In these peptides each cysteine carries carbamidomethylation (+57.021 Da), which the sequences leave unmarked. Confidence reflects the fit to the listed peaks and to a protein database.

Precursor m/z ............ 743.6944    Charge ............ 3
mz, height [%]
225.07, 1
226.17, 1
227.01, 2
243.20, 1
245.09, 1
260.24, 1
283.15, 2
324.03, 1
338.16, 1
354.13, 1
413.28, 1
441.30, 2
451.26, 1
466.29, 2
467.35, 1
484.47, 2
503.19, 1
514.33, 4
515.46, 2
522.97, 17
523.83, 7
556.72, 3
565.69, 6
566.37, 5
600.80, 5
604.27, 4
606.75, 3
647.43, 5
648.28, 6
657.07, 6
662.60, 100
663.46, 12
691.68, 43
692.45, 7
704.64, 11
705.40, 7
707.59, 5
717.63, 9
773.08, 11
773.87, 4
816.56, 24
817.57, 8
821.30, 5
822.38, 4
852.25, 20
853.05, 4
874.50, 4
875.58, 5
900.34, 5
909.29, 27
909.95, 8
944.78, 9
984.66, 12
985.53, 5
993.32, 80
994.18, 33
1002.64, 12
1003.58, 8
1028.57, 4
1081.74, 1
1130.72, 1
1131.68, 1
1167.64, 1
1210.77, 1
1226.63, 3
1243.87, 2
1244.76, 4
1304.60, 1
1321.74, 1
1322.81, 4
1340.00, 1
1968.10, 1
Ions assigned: 522.97 y8^2; 604.27 y9^2 +Y; 704.64 y11^2 +SL; 773.08 y12^2 +H; 816.56 y13^2 +S; 852.25 y14^2 +A; 944.78 y16^2 +AN; 993.32 y17^2 +P; 662.60 y17^3; 691.68 y18^3 +S; 245.09 b2 +(+42.01)-DS; 648.28 b17^3; 909.29 b9 or y15^2
ID: (+42.01)-DSPANASHSLYPPRENYIR
Match confidence: fairly high, 85%
Alternatives: n/a
PTMs: acetylation on the N-terminus | Monoisotopic mass: 2228.0610 Da | Precursor error: +0.1 ppm | Share of listed intensity explained: 58% | Stretches of unproven order: A4-N5, S9-L10, P12-Y17, I18-R19

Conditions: Sample organism: Arabidopsis thaliana. The protein sample was treated with trypsin for digestion. MS instrument: LTQ Orbitrap Velos. Fragments were measured at unit resolution, so match them within 0.5 m/z.